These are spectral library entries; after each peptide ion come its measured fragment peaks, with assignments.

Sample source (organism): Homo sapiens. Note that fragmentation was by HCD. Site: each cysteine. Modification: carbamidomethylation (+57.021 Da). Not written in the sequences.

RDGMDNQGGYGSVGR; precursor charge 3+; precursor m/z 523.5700
[110.073, 17]
[129.103, 61]
[130.087, 10]
[136.068, 8]
[136.076, 81] [Y immonium]
[141.103, 8]
[147.114, 17]
[155.082, 20]
[169.098, 11]
[173.093, 10]
[175.121, 20] [y1]
[183.078, 14]
[199.181, 38]
[232.000, 8]
[232.144, 9] [y2]
[277.923, 33]
[284.009, 8]
[288.117, 8] [b5++]
[297.158, 9]
[301.063, 9]
[312.119, 10]
[313.024, 17]
[331.208, 7] [y3]
[369.227, 14]
[398.702, 8]
[418.246, 10] [y4]
[419.036, 9]
[426.652, 8]
[431.712, 13] [y9-H2O++]
[438.184, 11]
[439.755, 17]
[445.229, 14]
[451.234, 13]
[457.678, 9] [b9-NH3++]
[460.199, 37] [b4]
[475.264, 100] [y5]
[476.738, 10]
[478.927, 10]
[502.873, 15]
[503.076, 31]
[503.275, 49]
[505.262, 10]
[505.865, 9]
[520.784, 16]
[575.229, 34] [b5]
[581.260, 10]
[585.310, 19]
[586.818, 11]
[603.834, 10]
[611.330, 10]
[620.831, 33]
[628.591, 17]
[628.839, 33]
[638.334, 15] [y6]
[639.335, 29]
[677.339, 31] [y7-H2O]
[685.856, 19]
[689.268, 33] [b6]
[695.352, 48] [y7]
[716.890, 14]
[752.373, 93] [y8]
[781.757, 13]
[821.380, 55]
[931.373, 14] [b9]
How sure: confident, 99%